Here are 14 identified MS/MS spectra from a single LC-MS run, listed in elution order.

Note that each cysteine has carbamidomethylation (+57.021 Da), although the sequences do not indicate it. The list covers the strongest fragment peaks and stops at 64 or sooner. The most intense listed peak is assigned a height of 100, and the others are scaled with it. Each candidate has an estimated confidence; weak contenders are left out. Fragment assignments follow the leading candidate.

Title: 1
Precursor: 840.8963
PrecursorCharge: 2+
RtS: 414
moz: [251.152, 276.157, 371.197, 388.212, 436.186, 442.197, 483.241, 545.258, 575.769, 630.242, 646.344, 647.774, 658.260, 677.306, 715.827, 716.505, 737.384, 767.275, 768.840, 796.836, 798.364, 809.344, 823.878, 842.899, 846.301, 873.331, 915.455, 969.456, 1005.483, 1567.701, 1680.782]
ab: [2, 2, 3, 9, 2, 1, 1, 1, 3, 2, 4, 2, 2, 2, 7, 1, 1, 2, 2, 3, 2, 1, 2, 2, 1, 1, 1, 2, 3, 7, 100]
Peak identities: 276.157 = y(2) | 646.344 = y(5) | 715.827 = y(12)(2+) | 1567.701 = y(13) | 251.152 = b(2) | 388.212 = b(3) | 677.306 = b(6) | 1680.782 = parent
Matches: {"LHHSSDQTEQELEK": "high"}

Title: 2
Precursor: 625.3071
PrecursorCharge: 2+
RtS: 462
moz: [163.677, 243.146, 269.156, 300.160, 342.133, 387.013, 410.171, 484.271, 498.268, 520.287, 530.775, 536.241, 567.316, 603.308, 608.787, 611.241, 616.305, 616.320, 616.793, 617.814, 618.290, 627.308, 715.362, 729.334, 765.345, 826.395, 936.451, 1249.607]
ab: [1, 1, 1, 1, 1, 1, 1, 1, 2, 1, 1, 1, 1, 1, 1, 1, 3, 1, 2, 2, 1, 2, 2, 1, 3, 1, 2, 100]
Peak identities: 765.345 = y(6) | 243.146 = b(3) | 715.362 = b(7) | 826.395 = b(8)-H2O | 616.305 = parent-H2O(2+) | 616.793 = parent-NH3(2+) | 1249.607 = parent
Matches: {"KGGELTEEQMK": "high"}

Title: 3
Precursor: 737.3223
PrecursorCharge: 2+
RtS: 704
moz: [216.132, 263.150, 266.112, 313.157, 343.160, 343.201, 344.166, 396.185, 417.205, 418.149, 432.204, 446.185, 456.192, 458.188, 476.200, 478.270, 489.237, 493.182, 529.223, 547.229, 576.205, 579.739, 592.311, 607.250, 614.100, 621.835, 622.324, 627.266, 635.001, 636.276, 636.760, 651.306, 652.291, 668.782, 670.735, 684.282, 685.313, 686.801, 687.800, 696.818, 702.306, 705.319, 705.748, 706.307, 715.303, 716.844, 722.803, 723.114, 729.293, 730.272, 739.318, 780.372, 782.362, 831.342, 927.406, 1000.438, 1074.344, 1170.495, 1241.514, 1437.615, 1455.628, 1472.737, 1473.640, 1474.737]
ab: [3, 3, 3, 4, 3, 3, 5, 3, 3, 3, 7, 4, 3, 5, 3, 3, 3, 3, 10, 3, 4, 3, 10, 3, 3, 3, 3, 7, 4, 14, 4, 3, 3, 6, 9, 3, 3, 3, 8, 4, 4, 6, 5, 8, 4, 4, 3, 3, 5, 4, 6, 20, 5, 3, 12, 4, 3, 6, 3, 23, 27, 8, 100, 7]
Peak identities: 478.270 = y(4) | 592.311 = y(5) | 780.372 = y(7) | 927.406 = y(8) | 1170.495 = y(11) | 636.276 = y(12)(2+) | 686.801 = y(13)(2+) | 476.200 = b(5) | 547.229 = b(6) | 216.132 = y(2)-H2O | 627.266 = y(12)-H2O(2+) | 343.160 = b(4)-H2O | 458.188 = b(5)-H2O | 529.223 = b(6)-H2O | 705.319 = parent-CH4SO(2+) | 1473.640 = parent
Matches: {"TTTGDAM[Oxidation]GMNMISK": "very high"}

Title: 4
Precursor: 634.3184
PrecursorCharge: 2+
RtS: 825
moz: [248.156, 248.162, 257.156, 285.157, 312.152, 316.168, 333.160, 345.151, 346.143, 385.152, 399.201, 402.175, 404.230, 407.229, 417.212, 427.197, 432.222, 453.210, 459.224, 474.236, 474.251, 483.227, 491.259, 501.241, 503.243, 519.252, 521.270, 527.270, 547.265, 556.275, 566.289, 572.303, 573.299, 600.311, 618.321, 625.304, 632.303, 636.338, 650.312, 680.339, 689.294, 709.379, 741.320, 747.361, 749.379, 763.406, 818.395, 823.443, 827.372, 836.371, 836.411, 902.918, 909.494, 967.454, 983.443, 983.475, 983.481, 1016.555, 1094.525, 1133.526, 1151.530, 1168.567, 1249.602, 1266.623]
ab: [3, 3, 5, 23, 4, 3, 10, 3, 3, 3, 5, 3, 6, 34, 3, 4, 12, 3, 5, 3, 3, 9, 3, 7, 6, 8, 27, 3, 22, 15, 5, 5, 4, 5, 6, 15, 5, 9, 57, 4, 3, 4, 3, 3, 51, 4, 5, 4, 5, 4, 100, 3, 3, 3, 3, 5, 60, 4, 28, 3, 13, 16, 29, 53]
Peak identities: 407.229 = y(3) | 521.270 = y(4) | 650.312 = y(5) | 749.379 = y(6) | 836.411 = y(7) | 983.481 = y(8) | 556.275 = y(9)(2+) | 1168.567 = y(10) | 285.157 = b(3) | 432.222 = b(4) | 519.252 = b(5) | 618.321 = b(6) | 747.361 = b(7) | 632.303 = y(5)-H2O | 818.395 = y(7)-H2O | 547.265 = y(9)-H2O(2+) | 1151.530 = y(10)-NH3 | 501.241 = b(5)-H2O | 600.311 = b(6)-H2O | 257.156 = a(3) | 404.230 = a(4) | 491.259 = a(5) | 625.304 = parent-H2O(2+)
Matches: {"VGQFSVENPYK": "very high"}

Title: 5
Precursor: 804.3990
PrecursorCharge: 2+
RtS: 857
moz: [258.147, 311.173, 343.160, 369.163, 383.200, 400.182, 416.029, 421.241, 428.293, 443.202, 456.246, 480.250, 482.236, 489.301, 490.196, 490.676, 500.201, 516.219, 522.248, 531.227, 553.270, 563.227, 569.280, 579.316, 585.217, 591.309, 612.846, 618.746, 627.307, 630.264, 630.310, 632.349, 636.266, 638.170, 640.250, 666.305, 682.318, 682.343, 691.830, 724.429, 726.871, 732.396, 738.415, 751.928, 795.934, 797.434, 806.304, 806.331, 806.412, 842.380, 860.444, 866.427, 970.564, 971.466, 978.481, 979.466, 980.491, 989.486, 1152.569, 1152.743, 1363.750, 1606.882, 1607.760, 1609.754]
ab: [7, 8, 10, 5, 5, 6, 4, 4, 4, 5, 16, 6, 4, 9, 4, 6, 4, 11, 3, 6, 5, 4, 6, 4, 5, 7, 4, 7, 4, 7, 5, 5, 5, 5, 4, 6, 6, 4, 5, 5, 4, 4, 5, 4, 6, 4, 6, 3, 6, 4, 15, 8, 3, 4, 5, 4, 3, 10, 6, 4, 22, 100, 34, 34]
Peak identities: 489.301 = y(4) | 860.444 = y(7) | 989.486 = y(8) | 343.160 = b(3) | 456.246 = b(4) | 258.147 = y(2)-NH3 | 682.318 = y(11)-NH3(2+)
Matches: {"NIDLYEENQTLQK": "high"}

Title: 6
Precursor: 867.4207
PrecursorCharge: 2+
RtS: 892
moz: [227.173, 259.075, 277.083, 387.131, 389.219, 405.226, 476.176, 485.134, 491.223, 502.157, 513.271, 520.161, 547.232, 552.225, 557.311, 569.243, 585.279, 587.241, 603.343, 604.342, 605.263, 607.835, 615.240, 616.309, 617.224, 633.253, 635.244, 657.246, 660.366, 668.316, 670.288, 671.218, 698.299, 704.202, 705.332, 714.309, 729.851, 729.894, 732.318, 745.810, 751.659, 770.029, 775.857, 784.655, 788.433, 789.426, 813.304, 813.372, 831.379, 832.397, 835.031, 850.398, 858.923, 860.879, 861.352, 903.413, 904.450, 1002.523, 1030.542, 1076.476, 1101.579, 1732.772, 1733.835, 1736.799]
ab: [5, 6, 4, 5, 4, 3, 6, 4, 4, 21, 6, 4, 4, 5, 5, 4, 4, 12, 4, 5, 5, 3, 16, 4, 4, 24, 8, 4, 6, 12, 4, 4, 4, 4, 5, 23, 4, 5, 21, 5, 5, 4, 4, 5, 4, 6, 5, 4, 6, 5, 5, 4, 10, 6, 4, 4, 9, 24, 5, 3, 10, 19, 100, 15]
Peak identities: 389.219 = y(3) | 603.343 = y(5) | 660.366 = y(6) | 788.433 = y(7) | 1002.523 = y(9) | 1101.579 = y(10) | 607.835 = y(11)(2+) | 277.083 = b(2) | 520.161 = b(4) | 633.253 = b(5) | 732.318 = b(6) | 831.379 = b(7) | 259.075 = b(2)-H2O | 387.131 = b(3)-H2O | 502.157 = b(4)-H2O | 615.240 = b(5)-H2O | 714.309 = b(6)-H2O | 813.372 = b(7)-H2O | 858.923 = parent-NH3(2+) | 1733.835 = parent
Matches: {"EM[Oxidation]QDLVVDQGTIVDR": "very high"}

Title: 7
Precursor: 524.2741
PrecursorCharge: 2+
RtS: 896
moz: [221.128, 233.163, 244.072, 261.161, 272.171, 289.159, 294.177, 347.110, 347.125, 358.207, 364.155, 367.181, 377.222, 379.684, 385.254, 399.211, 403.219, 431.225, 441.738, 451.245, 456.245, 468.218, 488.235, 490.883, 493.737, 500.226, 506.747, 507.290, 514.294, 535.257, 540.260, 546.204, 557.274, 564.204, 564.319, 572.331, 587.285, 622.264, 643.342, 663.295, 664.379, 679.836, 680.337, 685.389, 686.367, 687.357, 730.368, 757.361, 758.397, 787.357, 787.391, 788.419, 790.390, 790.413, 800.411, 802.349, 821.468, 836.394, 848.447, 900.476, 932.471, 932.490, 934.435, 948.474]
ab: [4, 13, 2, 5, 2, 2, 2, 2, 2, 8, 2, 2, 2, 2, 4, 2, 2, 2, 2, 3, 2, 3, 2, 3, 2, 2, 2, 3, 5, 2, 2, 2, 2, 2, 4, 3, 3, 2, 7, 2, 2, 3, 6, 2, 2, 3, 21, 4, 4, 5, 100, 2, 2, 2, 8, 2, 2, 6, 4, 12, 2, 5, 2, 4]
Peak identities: 272.171 = y(2) | 385.254 = y(3) | 514.294 = y(4) | 643.342 = y(5) | 730.368 = y(6) | 787.391 = y(7) | 900.476 = y(8) | 261.161 = b(2) | 663.295 = b(6) | 441.738 = y(8)-H2O(2+) | 233.163 = a(2)
Matches: {"FLGSEELPR": "very high"}

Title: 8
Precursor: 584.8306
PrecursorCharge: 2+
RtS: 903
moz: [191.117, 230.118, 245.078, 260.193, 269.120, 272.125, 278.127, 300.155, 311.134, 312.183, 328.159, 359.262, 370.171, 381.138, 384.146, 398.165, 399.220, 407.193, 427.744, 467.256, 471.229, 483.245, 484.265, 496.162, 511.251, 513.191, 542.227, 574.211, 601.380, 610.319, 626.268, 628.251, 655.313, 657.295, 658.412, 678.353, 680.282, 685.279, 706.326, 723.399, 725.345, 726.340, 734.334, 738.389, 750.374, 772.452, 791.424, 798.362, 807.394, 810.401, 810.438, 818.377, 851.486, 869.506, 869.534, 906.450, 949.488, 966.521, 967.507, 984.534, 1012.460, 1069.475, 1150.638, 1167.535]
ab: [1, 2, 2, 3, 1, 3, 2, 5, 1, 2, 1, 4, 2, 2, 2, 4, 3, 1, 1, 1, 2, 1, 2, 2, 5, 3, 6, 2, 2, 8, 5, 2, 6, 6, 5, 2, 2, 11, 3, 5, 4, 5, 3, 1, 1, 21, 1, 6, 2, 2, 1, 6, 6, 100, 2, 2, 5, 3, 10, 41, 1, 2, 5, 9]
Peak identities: 260.193 = y(2) | 359.262 = y(3) | 658.412 = y(6) | 772.452 = y(7) | 869.506 = y(8) | 984.534 = y(9) | 300.155 = b(3) | 511.251 = b(5) | 810.401 = b(8) | 851.486 = y(8)-H2O | 966.521 = y(9)-H2O | 967.507 = y(9)-NH3 | 680.282 = b(7)-NH3 | 398.165 = int(PNGE) | 399.220 = int(GEIV) | 610.319 = int(PNGEIV)
Matches: {"ALDPNGEIVIK": "very high"}

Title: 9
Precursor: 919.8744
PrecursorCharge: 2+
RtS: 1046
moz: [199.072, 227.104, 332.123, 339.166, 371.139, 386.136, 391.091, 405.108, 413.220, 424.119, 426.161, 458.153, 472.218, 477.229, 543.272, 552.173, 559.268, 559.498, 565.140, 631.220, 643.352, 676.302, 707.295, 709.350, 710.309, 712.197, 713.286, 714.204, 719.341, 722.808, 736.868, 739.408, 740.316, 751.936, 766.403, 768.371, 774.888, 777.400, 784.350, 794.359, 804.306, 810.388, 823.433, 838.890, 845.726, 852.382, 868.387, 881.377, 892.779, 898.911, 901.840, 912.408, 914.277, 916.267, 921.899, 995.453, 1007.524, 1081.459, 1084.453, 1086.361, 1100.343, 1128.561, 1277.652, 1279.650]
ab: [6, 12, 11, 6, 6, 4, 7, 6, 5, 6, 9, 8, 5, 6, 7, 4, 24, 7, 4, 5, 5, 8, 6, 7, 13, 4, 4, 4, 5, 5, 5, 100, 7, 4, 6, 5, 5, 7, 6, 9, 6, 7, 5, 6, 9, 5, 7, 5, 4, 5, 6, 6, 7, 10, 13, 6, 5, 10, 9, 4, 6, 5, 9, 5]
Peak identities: 739.408 = y(6) | 552.173 = b(4) | 712.197 = b(5) | 914.277 = b(7) | 1100.343 = b(8) | 405.108 = int(ECD) | 565.140 = int(CECD)
Matches: {"DFCECDSWPPEQLR": "high"}

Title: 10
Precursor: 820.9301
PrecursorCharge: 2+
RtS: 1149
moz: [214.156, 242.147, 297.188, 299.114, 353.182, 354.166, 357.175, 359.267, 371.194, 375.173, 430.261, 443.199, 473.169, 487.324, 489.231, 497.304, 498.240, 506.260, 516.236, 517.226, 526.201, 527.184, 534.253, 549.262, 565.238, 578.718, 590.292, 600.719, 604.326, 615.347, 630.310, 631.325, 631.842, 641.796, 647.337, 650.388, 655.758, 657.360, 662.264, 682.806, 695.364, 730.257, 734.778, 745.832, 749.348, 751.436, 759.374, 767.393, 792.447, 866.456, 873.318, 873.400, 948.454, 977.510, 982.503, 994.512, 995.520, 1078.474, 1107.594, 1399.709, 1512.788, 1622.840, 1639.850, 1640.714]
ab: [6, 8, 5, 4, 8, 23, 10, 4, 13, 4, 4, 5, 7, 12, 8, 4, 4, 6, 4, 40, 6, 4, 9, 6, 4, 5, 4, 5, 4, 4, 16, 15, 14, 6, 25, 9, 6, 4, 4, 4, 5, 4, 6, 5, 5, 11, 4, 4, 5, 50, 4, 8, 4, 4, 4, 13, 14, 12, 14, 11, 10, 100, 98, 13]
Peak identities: 359.267 = y(3) | 487.324 = y(4) | 650.388 = y(5) | 751.436 = y(6) | 866.456 = y(7) | 994.512 = y(8) | 1107.594 = y(9) | 1399.709 = y(11) | 1512.788 = y(12) | 242.147 = b(2) | 371.194 = b(3) | 534.253 = b(4) | 647.337 = b(5) | 977.510 = y(8)-NH3 | 353.182 = b(3)-H2O | 354.166 = b(3)-NH3 | 516.236 = b(4)-H2O | 517.226 = b(4)-NH3 | 630.310 = b(5)-NH3 | 873.400 = b(7)-NH3 | 214.156 = a(2) | 506.260 = a(4) | 357.175 = int(LQD) | 995.520 = y(8) 13C
Matches: {"QLEYLQDTYQVLK": "very high"}

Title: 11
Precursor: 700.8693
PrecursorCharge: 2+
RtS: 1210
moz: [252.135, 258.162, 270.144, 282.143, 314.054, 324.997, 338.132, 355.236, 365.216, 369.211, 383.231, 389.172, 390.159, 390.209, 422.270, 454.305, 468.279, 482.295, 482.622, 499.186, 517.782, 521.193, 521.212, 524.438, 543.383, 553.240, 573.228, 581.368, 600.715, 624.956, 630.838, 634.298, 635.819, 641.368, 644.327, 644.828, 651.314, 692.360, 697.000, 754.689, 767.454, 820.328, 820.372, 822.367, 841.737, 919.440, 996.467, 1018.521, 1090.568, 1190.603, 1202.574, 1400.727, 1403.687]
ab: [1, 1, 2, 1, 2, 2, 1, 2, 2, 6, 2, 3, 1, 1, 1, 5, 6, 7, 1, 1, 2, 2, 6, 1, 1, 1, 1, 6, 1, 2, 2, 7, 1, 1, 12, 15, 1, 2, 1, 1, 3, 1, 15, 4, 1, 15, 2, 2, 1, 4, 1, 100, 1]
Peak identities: 521.212 = y(4) | 634.298 = y(5) | 820.372 = y(6) | 919.440 = y(7) | 1018.521 = y(8) | 1190.603 = y(10) | 644.327 = y(11)(2+) | 383.231 = b(4) | 482.295 = b(5) | 581.368 = b(6) | 767.454 = b(7) | 635.819 = y(11)-NH3(2+) | 365.216 = b(4)-H2O | 355.236 = a(4) | 454.305 = a(5) | 692.360 = parent-NH3(2+) | 1400.727 = parent | 252.135 = int(PTA-H2O) | 270.144 = int(PTA) | 369.211 = int(PTAV) | 468.279 = int(PTAVV) | 644.828 = y(11)(2+) 13C
Matches: {"IPTAVVWIDCAR": "very high"}

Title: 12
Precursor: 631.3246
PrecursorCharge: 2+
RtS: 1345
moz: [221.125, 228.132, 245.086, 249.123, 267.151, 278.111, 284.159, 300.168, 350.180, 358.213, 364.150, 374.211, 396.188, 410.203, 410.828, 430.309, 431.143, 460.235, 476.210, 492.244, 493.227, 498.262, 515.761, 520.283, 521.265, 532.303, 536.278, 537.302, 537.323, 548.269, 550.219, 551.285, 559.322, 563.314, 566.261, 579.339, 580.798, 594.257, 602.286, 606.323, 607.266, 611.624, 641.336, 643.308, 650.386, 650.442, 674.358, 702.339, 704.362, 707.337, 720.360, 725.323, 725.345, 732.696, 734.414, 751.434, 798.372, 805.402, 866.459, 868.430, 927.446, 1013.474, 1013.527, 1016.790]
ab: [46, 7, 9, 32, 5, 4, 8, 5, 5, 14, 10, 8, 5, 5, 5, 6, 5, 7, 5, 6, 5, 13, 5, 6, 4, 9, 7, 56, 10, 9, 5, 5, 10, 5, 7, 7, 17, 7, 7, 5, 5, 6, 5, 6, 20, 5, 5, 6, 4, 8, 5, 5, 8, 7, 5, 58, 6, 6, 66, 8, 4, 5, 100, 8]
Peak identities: 537.302 = y(4) | 650.386 = y(5) | 751.434 = y(6) | 866.459 = y(7) | 1013.527 = y(8) | 580.798 = y(9)(2+) | 249.123 = b(2) | 396.188 = b(3) | 725.345 = b(6) | 734.414 = y(6)-NH3 | 498.262 = y(8)-H2O(2+) | 594.257 = b(5)-H2O | 707.337 = b(6)-H2O | 221.125 = a(2) | 228.132 = int(NL) | 278.111 = int(YN) | 364.150 = int(FDT) | 492.244 = int(TLYN) | 493.227 = int(DTLY)
Matches: {"TFFDTLYNLK": "very high"}

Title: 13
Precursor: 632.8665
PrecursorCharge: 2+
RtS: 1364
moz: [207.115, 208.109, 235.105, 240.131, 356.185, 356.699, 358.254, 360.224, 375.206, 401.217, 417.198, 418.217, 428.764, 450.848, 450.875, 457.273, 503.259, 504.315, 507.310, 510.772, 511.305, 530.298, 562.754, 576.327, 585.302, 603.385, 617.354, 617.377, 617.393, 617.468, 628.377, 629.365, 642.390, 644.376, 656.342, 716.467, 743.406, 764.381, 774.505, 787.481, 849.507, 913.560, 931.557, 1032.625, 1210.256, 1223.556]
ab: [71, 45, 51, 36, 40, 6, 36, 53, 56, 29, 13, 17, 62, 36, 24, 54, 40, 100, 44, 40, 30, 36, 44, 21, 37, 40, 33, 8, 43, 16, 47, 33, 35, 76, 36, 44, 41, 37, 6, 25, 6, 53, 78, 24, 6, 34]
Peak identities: 504.315 = y(4) | 617.393 = y(5) | 716.467 = y(6) | 931.557 = y(9) | 235.105 = b(2) | 428.764 = y(8)-H2O(2+) | 457.273 = y(9)-H2O(2+) | 507.310 = y(10)-NH3(2+) | 743.406 = b(8)-H2O | 207.115 = a(2) | 360.224 = int(VLF)
Matches: {"SFVGTGVLFLPK": "high"}

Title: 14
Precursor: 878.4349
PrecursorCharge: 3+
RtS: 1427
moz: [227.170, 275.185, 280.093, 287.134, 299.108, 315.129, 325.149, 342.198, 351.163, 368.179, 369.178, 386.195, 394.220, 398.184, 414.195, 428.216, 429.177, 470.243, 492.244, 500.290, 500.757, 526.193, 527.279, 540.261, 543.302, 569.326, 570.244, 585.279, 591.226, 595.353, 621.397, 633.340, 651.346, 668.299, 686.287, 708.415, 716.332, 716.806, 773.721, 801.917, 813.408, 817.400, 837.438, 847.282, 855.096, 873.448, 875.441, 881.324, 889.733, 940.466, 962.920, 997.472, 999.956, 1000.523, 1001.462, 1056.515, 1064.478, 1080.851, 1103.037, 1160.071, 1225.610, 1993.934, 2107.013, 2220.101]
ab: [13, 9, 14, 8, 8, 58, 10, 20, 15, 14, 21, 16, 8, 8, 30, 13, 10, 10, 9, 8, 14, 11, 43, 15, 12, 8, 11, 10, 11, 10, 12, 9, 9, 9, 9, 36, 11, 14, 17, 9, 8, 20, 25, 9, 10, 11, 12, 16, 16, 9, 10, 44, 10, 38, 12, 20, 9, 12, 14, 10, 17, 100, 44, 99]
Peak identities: 708.415 = y(6) | 1000.523 = y(8) | 500.757 = y(8)(2+) | 875.441 = y(14)(2+) | 1993.934 = y(16) | 997.472 = y(16)(2+) | 2107.013 = y(17) | 2220.101 = y(18) | 1160.071 = y(19)(2+) | 773.721 = y(19)(3+) | 315.129 = b(3) | 414.195 = b(4) | 527.279 = b(5) | 394.220 = y(3)-NH3 | 492.244 = y(8)-NH3(2+) | 287.134 = a(3)
Matches: {"ANEVLLDENMVEYIYESPIHVR": "high"}

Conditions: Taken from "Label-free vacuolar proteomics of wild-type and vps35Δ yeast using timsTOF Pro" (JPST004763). The sample was sourced from Saccharomyces cerevisiae. Conditions of this sample: strain: BY4741; material: isolated vacuoles; genotype: vps35 deletion; time: stationary phase. Peptides were generated by digestion with trypsin. What were the spectra measured on? timsTOF Pro.